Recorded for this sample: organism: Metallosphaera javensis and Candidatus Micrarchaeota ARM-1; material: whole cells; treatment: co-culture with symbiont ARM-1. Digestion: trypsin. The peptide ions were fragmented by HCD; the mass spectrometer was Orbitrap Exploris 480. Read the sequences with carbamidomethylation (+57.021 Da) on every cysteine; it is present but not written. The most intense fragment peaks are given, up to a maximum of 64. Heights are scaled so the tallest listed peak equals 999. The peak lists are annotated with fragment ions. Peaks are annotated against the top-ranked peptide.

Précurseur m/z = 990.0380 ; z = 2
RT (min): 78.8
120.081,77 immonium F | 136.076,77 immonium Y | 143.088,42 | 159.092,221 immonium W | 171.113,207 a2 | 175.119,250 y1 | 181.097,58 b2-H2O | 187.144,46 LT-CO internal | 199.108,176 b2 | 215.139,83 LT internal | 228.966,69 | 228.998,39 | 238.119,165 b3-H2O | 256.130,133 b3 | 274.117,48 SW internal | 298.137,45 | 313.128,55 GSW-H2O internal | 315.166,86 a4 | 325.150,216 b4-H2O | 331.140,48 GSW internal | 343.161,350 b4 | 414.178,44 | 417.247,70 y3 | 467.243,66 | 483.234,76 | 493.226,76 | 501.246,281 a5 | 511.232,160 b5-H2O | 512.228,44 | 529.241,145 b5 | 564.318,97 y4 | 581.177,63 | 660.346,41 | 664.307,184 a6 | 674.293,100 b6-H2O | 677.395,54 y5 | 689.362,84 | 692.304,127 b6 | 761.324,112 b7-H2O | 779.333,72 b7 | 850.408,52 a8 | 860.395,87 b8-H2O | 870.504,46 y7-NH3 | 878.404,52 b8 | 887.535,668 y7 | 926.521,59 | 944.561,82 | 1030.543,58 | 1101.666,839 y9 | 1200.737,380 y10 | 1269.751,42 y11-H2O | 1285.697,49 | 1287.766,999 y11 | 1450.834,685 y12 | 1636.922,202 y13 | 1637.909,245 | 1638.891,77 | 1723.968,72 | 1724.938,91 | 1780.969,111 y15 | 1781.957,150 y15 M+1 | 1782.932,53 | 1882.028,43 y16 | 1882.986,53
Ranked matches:
1. PTGSWYSVLTPLLFLER (0.99)
Formula: C95H143N21O25
Calculated monoisotopic mass: 1978.0564 Da
Error: +2.5 ppm
Intensity explained: 84%
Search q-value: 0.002
Peptide ends: one end was not made by the enzyme